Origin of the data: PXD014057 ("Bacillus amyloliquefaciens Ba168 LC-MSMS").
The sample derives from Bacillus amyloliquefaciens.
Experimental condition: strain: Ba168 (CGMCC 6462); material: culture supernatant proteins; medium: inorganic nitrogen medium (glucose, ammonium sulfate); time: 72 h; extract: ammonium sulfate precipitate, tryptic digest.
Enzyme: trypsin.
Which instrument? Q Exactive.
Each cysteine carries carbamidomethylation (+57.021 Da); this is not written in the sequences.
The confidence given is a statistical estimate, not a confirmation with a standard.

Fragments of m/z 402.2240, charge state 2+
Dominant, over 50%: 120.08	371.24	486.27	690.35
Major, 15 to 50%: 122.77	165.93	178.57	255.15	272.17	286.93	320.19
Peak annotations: y2 = 272.17, y3 = 371.24, y4 = 486.27, y6 = 690.35, y2-17 = 255.15, immonium F = 120.08
Call: LGFDVPR [firm, 99%]
Calculated mass: 802.4337 Da
Intensity explained: 74%
Bonds covered: 4 of 6
Neutral mass: 802.433 Da
Order not shown by the fragments: G2-F3, P6-R7